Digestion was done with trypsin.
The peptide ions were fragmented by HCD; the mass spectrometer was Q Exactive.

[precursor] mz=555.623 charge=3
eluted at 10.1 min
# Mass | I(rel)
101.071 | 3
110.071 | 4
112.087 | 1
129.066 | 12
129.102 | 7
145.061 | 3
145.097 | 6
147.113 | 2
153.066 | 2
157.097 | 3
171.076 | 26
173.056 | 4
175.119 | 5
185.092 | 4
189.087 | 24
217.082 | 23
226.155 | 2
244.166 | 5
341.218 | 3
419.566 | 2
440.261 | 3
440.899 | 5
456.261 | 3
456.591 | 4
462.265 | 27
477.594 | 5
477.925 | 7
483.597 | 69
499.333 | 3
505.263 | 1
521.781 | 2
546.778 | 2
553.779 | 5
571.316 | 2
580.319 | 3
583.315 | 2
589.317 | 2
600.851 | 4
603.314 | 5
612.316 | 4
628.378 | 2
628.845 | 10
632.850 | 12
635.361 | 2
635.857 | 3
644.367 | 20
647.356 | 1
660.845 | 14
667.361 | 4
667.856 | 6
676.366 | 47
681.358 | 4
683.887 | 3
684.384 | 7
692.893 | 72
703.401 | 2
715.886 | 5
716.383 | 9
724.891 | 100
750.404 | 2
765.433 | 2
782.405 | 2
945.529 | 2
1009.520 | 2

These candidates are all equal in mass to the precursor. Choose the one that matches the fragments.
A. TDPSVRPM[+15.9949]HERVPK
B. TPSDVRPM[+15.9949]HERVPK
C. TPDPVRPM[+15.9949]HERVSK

Choice A, TDPSVRPM[+15.9949]HERVPK. Ion matches (b and y): 13 for A, 10 for B and 3 for C.

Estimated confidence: almost certain
Assignments: 110.071 [Imm-H], 112.087 [Imm-R-NH3], 129.102 [y1-H2O], 147.113 [y1], 157.097 [int. PS-CO], 185.092 [int. PS], 189.087 [a2], 217.082 [b2], 226.155 [y2-H2O], 244.166 [y2], 440.261 [int. PSVR], 483.597 [y12^3], 499.333 [y4], 505.263 [y8^2], 583.315 [y9^2], 600.851 [y10-CH4SO^2], 628.378 [y5], 632.850 [y10^2], 644.367 [y11-CH4SO^2], 667.361 [y11-H2O^2], 667.856 [y11-NH3^2], 676.366 [y11^2], 692.893 [y12-CH4SO^2], 715.886 [y12-H2O^2], 716.383 [y12-NH3^2], 724.891 [y12^2], 750.404 [y13-CH4SO^2], 765.433 [y6], 782.405 [y13^2], 945.529 [y8-CH4SO], 1009.520 [y8]